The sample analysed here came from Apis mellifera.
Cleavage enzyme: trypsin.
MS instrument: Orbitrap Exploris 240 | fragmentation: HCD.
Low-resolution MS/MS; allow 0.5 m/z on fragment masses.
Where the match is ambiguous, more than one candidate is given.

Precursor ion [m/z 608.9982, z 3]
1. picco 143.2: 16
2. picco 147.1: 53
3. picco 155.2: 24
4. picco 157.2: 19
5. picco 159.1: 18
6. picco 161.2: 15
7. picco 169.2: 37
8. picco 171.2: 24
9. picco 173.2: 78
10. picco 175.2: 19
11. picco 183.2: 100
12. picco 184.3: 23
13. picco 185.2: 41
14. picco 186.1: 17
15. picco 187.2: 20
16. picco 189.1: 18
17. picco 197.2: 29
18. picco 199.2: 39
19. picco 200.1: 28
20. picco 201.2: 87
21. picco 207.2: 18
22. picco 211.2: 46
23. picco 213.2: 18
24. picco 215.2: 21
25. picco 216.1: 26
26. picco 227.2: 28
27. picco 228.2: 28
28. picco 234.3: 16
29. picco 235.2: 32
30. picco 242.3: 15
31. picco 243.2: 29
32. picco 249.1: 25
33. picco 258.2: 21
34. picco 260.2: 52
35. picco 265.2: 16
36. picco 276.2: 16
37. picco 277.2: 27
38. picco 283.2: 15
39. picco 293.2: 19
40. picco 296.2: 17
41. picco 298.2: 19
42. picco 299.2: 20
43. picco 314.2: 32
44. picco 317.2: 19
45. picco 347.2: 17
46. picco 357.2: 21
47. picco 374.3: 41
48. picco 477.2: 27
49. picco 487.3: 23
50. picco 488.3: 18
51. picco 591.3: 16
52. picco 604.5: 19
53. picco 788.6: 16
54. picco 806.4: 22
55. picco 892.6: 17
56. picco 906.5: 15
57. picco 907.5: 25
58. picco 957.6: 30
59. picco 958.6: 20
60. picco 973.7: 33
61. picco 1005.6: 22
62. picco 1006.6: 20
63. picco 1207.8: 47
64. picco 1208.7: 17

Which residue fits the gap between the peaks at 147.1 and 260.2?
A residue mass of 113.1, that of leucine or isoleucine (L/I), matches the observed gap of 113.1.

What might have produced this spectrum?
1. LSTSQTPHGQTSLINLK [0.99]

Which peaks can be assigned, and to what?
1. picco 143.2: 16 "n/a"
2. picco 147.1: 53 "y1"
3. picco 155.2: 24 "n/a"
4. picco 157.2: 19 "n/a"
5. picco 159.1: 18 "n/a"
6. picco 161.2: 15 "n/a"
7. picco 169.2: 37 "n/a"
8. picco 171.2: 24 "n/a"
9. picco 173.2: 78 "a2"
10. picco 175.2: 19 "n/a"
11. picco 183.2: 100 "b2-H2O"
12. picco 184.3: 23 "n/a"
13. picco 185.2: 41 "n/a"
14. picco 186.1: 17 "n/a"
15. picco 187.2: 20 "n/a"
16. picco 189.1: 18 "n/a"
17. picco 197.2: 29 "n/a"
18. picco 199.2: 39 "n/a"
19. picco 200.1: 28 "n/a"
20. picco 201.2: 87 "b2"
21. picco 207.2: 18 "n/a"
22. picco 211.2: 46 "n/a"
23. picco 213.2: 18 "n/a"
24. picco 215.2: 21 "n/a"
25. picco 216.1: 26 "n/a"
26. picco 227.2: 28 "n/a"
27. picco 228.2: 28 "n/a"
28. picco 234.3: 16 "n/a"
29. picco 235.2: 32 "n/a"
30. picco 242.3: 15 "y2-H2O"
31. picco 243.2: 29 "y2-NH3"
32. picco 249.1: 25 "n/a"
33. picco 258.2: 21 "n/a"
34. picco 260.2: 52 "y2"
35. picco 265.2: 16 "n/a"
36. picco 276.2: 16 "n/a"
37. picco 277.2: 27 "n/a"
38. picco 283.2: 15 "n/a"
39. picco 293.2: 19 "n/a"
40. picco 296.2: 17 "n/a"
41. picco 298.2: 19 "n/a"
42. picco 299.2: 20 "n/a"
43. picco 314.2: 32 "n/a"
44. picco 317.2: 19 "n/a"
45. picco 347.2: 17 "n/a"
46. picco 357.2: 21 "n/a"
47. picco 374.3: 41 "y3"
48. picco 477.2: 27 "n/a"
49. picco 487.3: 23 "y9²⁺ or y4"
50. picco 488.3: 18 "n/a"
51. picco 591.3: 16 "n/a"
52. picco 604.5: 19 "y11²⁺ or b12-H2O²⁺"
53. picco 788.6: 16 "y7"
54. picco 806.4: 22 "n/a"
55. picco 892.6: 17 "n/a"
56. picco 906.5: 15 "n/a"
57. picco 907.5: 25 "n/a"
58. picco 957.6: 30 "n/a"
59. picco 958.6: 20 "n/a"
60. picco 973.7: 33 "y9"
61. picco 1005.6: 22 "n/a"
62. picco 1006.6: 20 "n/a"
63. picco 1207.8: 47 "y11"
64. picco 1208.7: 17 "y11 M+1"

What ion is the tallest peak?
The peak at m/z 183.2 is b2-H2O: the first 2 residues (LS), charge 1+ after loss of water.